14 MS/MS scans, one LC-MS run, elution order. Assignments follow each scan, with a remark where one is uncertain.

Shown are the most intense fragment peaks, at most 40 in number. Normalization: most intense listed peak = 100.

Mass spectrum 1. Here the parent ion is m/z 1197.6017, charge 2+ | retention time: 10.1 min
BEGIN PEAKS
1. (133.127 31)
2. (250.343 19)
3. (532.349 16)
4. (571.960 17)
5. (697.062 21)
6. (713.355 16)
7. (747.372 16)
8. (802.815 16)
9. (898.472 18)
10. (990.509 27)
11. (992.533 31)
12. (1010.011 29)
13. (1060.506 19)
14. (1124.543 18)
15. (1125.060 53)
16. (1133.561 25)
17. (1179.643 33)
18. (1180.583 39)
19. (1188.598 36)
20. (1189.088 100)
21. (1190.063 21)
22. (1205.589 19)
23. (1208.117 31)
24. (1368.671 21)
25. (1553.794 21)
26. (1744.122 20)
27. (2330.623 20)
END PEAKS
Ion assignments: [(1205.59, "y_10"), (1368.67, "y_11"), (1553.79, "y_13"), (990.51, "y_17²⁺"), (713.36, "b_8"), (1124.54, "b_21²⁺"), (1188.60, "parent-H2O²⁺"), (1189.09, "parent-NH3²⁺")]
Interpretation: GGGKDNLAQGKYSENKEQITEK - 0.90
Backbone bonds with an ion: 6 of 21; Protein: Alanine--tRNA ligase (alaS, P61710); Residues: 864-885

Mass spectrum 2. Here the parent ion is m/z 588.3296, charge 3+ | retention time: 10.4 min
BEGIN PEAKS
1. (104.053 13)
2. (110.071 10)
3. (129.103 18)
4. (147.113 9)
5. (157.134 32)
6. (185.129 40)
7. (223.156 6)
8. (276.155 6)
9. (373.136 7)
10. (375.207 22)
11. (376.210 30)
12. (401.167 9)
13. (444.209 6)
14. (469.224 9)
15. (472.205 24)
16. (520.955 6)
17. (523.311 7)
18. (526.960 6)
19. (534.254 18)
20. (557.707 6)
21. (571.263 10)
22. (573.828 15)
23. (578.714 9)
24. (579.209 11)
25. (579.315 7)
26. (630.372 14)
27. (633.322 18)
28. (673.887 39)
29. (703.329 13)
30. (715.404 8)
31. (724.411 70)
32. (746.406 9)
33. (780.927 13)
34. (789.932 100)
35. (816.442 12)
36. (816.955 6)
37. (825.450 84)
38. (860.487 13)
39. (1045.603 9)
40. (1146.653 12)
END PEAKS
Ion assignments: [(147.11, "y_1"), (276.16, "y_2"), (860.49, "y_8"), (1045.60, "y_10"), (523.31, "y_10²⁺"), (1146.65, "y_11"), (573.83, "y_11²⁺"), (630.37, "y_12²⁺"), (673.89, "y_13²⁺"), (724.41, "y_14²⁺"), (789.93, "y_15²⁺"), (526.96, "y_15³⁺"), (825.45, "y_16²⁺"), (185.13, "b_2"), (129.10, "y_1-H2O"), (715.40, "y_6-NH3"), (780.93, "y_15-H2O²⁺"), (816.44, "y_16-H2O²⁺"), (157.13, "a_2"), (104.05, "M immonium")]
Interpretation: IAMTSITGKGAEKAKEK - 0.99
Backbone bonds with an ion: 10 of 16

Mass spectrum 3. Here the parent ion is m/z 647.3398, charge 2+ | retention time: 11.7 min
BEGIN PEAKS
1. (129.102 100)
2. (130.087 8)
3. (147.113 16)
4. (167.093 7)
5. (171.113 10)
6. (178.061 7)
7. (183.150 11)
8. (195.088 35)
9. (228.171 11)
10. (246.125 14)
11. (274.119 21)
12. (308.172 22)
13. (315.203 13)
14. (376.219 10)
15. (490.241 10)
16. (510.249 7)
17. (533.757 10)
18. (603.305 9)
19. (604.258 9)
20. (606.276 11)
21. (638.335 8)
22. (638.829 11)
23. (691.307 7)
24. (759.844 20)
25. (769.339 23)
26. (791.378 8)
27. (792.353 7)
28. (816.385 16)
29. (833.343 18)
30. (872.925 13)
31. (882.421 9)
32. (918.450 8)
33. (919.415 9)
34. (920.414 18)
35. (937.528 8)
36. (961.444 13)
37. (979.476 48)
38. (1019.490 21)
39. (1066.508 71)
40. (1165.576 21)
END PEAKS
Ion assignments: [(147.11, "y_1"), (376.22, "y_3"), (606.28, "y_5"), (769.34, "y_6"), (882.42, "y_7"), (979.48, "y_8"), (490.24, "y_8²⁺"), (1066.51, "y_9"), (533.76, "y_9²⁺"), (1165.58, "y_10"), (228.17, "b_2"), (315.20, "b_3"), (918.45, "b_8"), (129.10, "y_1-H2O"), (130.09, "y_1-NH3"), (638.34, "parent-H2O²⁺"), (638.83, "parent-NH3²⁺"), (604.26, "int. PIYDD")]
Interpretation: KVSPIYDDTQK - 0.99
Backbone bonds with an ion: 8 of 10; Protein: HTH cro/C1-type domain-containing protein (MMP0209, Q6M0R0); Residues: 81-91

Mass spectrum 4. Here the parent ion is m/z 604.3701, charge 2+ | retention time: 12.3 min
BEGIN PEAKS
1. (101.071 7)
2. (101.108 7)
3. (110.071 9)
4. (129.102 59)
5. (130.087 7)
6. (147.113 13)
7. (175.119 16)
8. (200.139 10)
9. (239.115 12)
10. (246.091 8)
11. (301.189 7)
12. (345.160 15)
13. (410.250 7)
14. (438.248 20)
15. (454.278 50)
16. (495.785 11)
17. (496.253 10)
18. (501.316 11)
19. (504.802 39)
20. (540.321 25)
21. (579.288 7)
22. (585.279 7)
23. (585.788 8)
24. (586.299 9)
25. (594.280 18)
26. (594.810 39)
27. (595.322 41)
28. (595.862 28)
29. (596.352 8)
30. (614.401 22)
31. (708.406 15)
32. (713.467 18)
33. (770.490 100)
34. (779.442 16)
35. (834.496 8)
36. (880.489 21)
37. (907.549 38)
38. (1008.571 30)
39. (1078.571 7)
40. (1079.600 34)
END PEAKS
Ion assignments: [(175.12, "y_1"), (501.32, "y_4"), (614.40, "y_5"), (713.47, "y_6"), (770.49, "y_7"), (907.55, "y_8"), (454.28, "y_8²⁺"), (504.80, "y_9²⁺"), (540.32, "y_10²⁺"), (200.14, "b_2"), (301.19, "b_3"), (438.25, "b_4"), (101.11, "a_1"), (410.25, "a_4"), (239.12, "int. TH"), (110.07, "H immonium")]
Interpretation: KATHGVLVNIR - 0.99
Backbone bonds with an ion: 8 of 10; Protein: ATP/GTP-binding site motif A (P-loop):PUA domain:Queuine/other tRNA-ribosyltransferase:Uncharacterized domain 2 (MMP1595, Q6LWV9); Residues: 525-535
Likely co-fragmented peptide: KAQTAIVGTYR/2 at m/z 604.35, with y_4 496.25, y_5 595.32, y_6 708.41, y_7 779.44, y_8 880.49

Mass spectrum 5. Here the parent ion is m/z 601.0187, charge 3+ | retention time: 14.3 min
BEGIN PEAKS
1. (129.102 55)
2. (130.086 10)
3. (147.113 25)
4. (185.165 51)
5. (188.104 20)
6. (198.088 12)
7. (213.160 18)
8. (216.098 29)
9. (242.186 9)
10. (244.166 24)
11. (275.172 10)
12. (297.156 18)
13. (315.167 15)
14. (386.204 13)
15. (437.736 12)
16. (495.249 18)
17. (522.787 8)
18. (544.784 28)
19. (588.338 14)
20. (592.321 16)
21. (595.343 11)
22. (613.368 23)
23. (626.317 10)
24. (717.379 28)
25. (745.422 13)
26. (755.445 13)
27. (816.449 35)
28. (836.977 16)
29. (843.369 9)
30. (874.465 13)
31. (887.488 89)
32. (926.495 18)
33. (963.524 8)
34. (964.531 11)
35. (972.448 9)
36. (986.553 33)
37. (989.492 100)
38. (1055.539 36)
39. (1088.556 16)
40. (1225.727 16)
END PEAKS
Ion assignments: [(887.49, "y_8"), (1225.73, "y_11"), (613.37, "y_11²⁺"), (755.45, "y_14²⁺"), (836.98, "y_15²⁺"), (595.34, "parent-NH3³⁺")]
Interpretation: KYNAVPLKGDKELAVR - 0.90
Backbone bonds with an ion: 4 of 15; Protein: tRNA (guanine(26)-N(2))-dimethyltransferase (trm1, P0CW65); Residues: 175-190
Likely co-fragmented peptide: LVDEARELEK/2 at m/z 601.33, with y_1 147.11, b_2 213.16, y_6 745.42, y_7 874.47, b_8 926.50, y_8 989.49, b_9 1055.54, y_9 1088.56

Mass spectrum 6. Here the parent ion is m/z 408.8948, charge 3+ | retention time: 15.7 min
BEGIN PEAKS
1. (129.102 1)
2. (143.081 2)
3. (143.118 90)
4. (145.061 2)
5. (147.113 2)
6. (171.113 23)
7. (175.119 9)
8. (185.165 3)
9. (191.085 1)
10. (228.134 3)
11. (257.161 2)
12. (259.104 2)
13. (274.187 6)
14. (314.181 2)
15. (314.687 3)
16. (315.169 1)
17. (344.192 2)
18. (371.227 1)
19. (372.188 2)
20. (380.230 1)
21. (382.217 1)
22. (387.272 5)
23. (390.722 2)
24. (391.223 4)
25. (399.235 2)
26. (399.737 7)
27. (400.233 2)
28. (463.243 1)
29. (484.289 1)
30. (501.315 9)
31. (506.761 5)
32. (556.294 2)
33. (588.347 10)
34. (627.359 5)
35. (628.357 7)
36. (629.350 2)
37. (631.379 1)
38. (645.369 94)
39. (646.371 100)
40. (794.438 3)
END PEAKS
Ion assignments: [(147.11, "y_1"), (631.38, "y_5"), (794.44, "y_6"), (463.24, "y_7²⁺"), (506.76, "y_8²⁺"), (556.29, "y_9²⁺"), (129.10, "y_1-H2O"), (185.17, "a_2")]
Interpretation: IVSMYKENLK - 0.90
Backbone bonds with an ion: 6 of 9; Protein: Proline--tRNA ligase (proS, Q6LZD3); Residues: 374-383
Likely co-fragmented peptide: GLGSNIVR/2 at m/z 408.24, with b_2 171.11, y_1 175.12, b_3 228.13, y_2 274.19, b_4 315.17, y_3 387.27, y_4 501.32, y_5 588.35, y_6 645.37

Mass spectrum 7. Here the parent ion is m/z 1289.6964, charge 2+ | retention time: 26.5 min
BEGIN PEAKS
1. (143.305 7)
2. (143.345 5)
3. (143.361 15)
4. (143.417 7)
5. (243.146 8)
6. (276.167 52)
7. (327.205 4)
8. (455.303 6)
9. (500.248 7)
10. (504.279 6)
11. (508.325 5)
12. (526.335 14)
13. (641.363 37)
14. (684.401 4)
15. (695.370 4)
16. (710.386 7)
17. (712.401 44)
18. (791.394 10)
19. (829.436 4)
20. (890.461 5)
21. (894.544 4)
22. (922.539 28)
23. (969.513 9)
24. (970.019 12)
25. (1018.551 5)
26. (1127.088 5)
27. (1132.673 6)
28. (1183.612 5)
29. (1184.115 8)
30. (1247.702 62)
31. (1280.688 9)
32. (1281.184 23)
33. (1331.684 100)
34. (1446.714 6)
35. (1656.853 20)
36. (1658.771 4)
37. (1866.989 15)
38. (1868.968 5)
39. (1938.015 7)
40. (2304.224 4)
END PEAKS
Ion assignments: [(276.17, "y_2"), (504.28, "y_4"), (791.39, "y_7"), (890.46, "y_8"), (1018.55, "y_9"), (1331.68, "y_12"), (1446.71, "y_13"), (1656.85, "y_15"), (1866.99, "y_17"), (1938.02, "y_18"), (969.51, "y_18²⁺"), (1183.61, "y_22²⁺"), (327.21, "b_3"), (455.30, "b_4"), (526.34, "b_5"), (641.36, "b_6"), (712.40, "b_7"), (922.54, "b_9"), (1132.67, "b_11"), (1247.70, "b_12"), (508.33, "b_5-H2O"), (695.37, "b_7-NH3"), (894.54, "a_9"), (1280.69, "parent-H2O²⁺"), (1281.18, "parent-NH3²⁺"), (243.15, "int. NK"), (970.02, "y_18²⁺ iso1"), (1184.12, "y_22²⁺ iso1")]
Interpretation: VLNKADAPLPLDPSEKVSAEIDTR - 0.99
Backbone bonds with an ion: 14 of 23; Protein: Aspartate--tRNA(Asp/Asn) ligase (aspS, Q6LWU0); Residues: 103-126

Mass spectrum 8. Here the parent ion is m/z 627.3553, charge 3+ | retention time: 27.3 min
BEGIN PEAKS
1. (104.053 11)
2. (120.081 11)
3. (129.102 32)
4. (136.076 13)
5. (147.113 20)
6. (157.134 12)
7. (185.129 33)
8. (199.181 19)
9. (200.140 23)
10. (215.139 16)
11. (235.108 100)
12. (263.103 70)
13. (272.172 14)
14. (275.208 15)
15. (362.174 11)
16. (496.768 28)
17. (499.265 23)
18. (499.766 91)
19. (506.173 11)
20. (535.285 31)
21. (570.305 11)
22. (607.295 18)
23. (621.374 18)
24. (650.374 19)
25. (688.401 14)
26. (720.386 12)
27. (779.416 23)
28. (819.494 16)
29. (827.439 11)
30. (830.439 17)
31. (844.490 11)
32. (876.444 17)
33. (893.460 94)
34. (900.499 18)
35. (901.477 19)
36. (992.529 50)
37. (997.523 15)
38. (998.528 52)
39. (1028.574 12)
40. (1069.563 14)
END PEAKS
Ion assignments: [(147.11, "y_1"), (607.30, "b_6"), (720.39, "b_7"), (129.10, "y_1-H2O"), (200.14, "y_2-H2O"), (104.05, "M immonium")]
Interpretation: HQVAGNITMEQIVKIAK - 0.60
Likely co-fragmented peptide: DFVNEMMIKK/2 at m/z 627.82, with b_2 263.10, y_2 275.21, y_5 650.37, y_6 779.42, y_7 893.46, y_8 992.53

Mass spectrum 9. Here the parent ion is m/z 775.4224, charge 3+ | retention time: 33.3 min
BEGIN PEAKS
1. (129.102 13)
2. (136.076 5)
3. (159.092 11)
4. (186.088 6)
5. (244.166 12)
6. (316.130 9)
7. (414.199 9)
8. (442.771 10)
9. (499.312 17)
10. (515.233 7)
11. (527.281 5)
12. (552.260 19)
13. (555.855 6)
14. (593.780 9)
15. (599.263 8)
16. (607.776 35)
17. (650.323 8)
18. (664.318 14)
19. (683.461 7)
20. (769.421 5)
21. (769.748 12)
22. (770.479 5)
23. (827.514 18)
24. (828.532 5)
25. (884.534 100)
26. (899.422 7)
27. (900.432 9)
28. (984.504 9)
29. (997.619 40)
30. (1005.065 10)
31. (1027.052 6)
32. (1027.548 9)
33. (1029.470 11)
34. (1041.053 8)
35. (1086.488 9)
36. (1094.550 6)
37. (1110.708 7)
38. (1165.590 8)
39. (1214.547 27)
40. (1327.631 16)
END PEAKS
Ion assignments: [(244.17, "y_2"), (683.46, "y_6"), (827.51, "y_8"), (884.53, "y_9"), (442.77, "y_9²⁺"), (997.62, "y_10"), (499.31, "y_10²⁺"), (1110.71, "y_11"), (555.86, "y_11²⁺"), (1005.07, "y_19²⁺"), (316.13, "b_2"), (900.43, "b_7"), (1029.47, "b_8"), (515.23, "b_8²⁺"), (1086.49, "b_9"), (1214.55, "b_10"), (607.78, "b_10²⁺"), (1327.63, "b_11"), (664.32, "b_11²⁺"), (984.50, "b_18²⁺"), (1041.05, "b_19²⁺"), (129.10, "y_1-H2O"), (599.26, "b_10-NH3²⁺"), (769.42, "parent-H2O³⁺"), (769.75, "parent-NH3³⁺"), (186.09, "int. GQ"), (159.09, "W immonium")]
Interpretation: WEAERDLEGQLLGGSGLRIPK - 0.99
Backbone bonds with an ion: 11 of 20; Protein: 5-formaminoimidazole-4-carboxamide-1-(beta)-D-ribofuranosyl 5'-monophosphate synthetase (purP, Q6LXH8); Residues: 121-141

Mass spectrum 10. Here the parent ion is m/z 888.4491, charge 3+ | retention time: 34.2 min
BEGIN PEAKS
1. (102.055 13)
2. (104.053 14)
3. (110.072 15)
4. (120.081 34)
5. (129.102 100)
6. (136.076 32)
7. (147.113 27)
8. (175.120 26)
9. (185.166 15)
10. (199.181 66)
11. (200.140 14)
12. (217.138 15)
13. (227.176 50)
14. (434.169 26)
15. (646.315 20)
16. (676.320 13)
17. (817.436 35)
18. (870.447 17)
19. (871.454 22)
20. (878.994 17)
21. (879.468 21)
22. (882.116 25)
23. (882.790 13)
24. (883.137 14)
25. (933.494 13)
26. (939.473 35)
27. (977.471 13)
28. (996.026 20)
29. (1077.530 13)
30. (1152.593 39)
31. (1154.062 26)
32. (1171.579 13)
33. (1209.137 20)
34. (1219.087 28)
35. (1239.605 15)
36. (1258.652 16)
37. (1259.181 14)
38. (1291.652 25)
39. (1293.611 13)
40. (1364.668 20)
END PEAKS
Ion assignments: [(147.11, "y_1"), (1291.65, "y_11"), (939.47, "y_17²⁺"), (996.03, "y_18²⁺"), (1219.09, "y_22²⁺"), (227.18, "b_2"), (129.10, "y_1-H2O"), (199.18, "a_2"), (102.06, "E immonium"), (104.05, "M immonium")]
Interpretation: LIMGEEIGDVTTLEDNTSLEEVKK - 0.60

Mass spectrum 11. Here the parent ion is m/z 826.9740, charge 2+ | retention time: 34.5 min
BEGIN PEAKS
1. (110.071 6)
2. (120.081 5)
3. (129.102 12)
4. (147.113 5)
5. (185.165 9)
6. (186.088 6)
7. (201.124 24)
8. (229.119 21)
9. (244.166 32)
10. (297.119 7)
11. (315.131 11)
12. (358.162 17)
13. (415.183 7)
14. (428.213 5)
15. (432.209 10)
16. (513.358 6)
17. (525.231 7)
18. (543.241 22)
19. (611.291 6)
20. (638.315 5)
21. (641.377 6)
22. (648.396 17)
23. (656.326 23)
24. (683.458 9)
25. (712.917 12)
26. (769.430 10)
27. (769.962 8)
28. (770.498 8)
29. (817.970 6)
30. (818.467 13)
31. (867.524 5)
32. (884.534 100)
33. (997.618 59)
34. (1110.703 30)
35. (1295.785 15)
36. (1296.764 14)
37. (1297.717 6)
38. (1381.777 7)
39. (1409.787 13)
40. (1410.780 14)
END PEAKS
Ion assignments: [(147.11, "y_1"), (244.17, "y_2"), (683.46, "y_6"), (770.50, "y_7"), (884.53, "y_9"), (997.62, "y_10"), (1110.70, "y_11"), (1295.79, "y_13"), (648.40, "y_13²⁺"), (712.92, "y_14²⁺"), (229.12, "b_2"), (358.16, "b_3"), (415.18, "b_4"), (543.24, "b_5"), (656.33, "b_6"), (1409.79, "b_14"), (129.10, "y_1-H2O"), (525.23, "b_5-H2O"), (638.32, "b_6-H2O"), (201.12, "a_2"), (1381.78, "a_14"), (817.97, "parent-H2O²⁺"), (818.47, "parent-NH3²⁺"), (186.09, "int. GQ"), (297.12, "int. EGQ-H2O"), (315.13, "int. EGQ"), (428.21, "int. LEGQ"), (1410.78, "b_14 iso1")]
Interpretation: DLEGQLLGGSGLRIPK - 0.99
Backbone bonds with an ion: 10 of 15; Protein: 5-formaminoimidazole-4-carboxamide-1-(beta)-D-ribofuranosyl 5'-monophosphate synthetase (purP, Q6LXH8); Residues: 126-141

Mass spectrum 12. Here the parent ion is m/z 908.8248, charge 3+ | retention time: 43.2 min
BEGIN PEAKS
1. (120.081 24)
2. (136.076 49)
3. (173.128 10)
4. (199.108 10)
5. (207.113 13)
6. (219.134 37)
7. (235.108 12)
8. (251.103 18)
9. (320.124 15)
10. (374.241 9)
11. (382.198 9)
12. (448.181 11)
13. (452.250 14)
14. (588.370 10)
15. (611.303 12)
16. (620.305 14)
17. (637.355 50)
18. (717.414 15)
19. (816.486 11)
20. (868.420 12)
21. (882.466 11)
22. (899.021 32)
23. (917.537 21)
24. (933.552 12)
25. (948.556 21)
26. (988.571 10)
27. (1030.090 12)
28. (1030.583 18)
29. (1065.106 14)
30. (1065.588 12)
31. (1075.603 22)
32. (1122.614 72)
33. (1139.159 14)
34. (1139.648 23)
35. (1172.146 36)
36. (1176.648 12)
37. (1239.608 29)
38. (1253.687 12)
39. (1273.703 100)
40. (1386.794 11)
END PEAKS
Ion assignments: [(374.24, "y_3"), (588.37, "y_5"), (717.41, "y_6"), (816.49, "y_7"), (917.54, "y_8"), (988.57, "y_9"), (1075.60, "y_10"), (1176.65, "y_11"), (1273.70, "y_12"), (637.36, "y_12²⁺"), (1386.79, "y_13"), (235.11, "b_2"), (868.42, "b_8"), (1239.61, "b_12"), (207.11, "a_2"), (199.11, "int. PT"), (120.08, "F immonium"), (136.08, "Y immonium")]
Interpretation: AYTSAFNLSVNAVIPTSATVETIVQK - 0.99
Backbone bonds with an ion: 13 of 25; Protein: Large ribosomal subunit protein uL10 (rpl10, Q6M0L1); Residues: 225-250

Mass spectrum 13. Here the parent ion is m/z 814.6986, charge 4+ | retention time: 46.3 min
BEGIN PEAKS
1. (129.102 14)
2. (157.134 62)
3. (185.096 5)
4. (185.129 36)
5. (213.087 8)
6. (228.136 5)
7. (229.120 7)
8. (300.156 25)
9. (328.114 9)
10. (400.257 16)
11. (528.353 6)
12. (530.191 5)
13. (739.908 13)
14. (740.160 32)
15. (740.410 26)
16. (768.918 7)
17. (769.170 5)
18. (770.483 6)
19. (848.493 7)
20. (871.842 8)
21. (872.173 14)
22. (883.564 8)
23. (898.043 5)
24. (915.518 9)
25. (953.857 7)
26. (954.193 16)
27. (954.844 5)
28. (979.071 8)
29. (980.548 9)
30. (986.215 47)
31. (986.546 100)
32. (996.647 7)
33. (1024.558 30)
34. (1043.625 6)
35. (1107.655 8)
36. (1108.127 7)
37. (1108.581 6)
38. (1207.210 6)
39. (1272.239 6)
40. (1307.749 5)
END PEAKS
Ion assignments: [(400.26, "y_4"), (528.35, "y_5"), (770.48, "y_7"), (883.56, "y_8"), (996.65, "y_9"), (979.07, "y_17²⁺"), (1207.21, "y_21²⁺"), (871.84, "y_23³⁺"), (915.52, "y_24³⁺"), (953.86, "y_25³⁺"), (986.22, "y_26³⁺"), (739.91, "y_26⁴⁺"), (1024.56, "y_27³⁺"), (185.13, "b_2"), (300.16, "b_3"), (129.10, "y_1-H2O"), (157.13, "a_2"), (213.09, "int. DP"), (228.14, "int. VQ"), (229.12, "int. LD"), (328.11, "int. DPD"), (740.16, "y_26⁴⁺ iso1"), (740.41, "y_26⁴⁺ iso2"), (872.17, "y_23³⁺ iso1"), (954.19, "y_25³⁺ iso1"), (986.55, "y_26³⁺ iso1")]
Interpretation: ALDPDMAETVQKYLEEQGIKIILEKPVGK - 0.90
Backbone bonds with an ion: 12 of 28; Protein: NAD(P)H: rubredoxin oxidoreductase (NPOR) (MMP1259, Q6LXT8); Residues: 184-212

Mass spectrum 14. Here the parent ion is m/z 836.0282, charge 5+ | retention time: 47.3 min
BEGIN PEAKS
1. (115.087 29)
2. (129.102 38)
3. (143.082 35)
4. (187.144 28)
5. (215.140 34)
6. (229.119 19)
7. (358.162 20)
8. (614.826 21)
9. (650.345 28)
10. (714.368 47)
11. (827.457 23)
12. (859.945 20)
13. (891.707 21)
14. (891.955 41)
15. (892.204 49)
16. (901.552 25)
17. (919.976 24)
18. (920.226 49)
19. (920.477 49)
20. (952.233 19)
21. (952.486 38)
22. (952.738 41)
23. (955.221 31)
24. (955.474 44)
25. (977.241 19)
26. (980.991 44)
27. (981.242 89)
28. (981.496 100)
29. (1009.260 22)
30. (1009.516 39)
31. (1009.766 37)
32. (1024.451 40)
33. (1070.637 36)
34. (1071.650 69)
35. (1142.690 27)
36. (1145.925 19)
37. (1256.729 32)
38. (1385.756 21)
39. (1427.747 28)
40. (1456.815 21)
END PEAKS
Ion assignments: [(1024.45, "y_8"), (143.08, "b_2"), (115.09, "a_2")]
Interpretation: AALDELENNSVLKDALGKHIFENFIEIKNAEWDSFR - 0.60

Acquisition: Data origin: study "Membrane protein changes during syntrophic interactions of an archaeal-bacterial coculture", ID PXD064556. Species in the dataset: Nitratidesulfovibrio vulgaris str. Hildenborough and Methanococcus maripaludis S2. Conditions of this sample: treatment: monoculture; material: whole cells; medium: CCMA medium, anaerobic, 37 °C; time: stationary phase. Digestion protease: trypsin. The mass spectrometer used was Orbitrap Exploris 480, with HCD as the fragmentation method.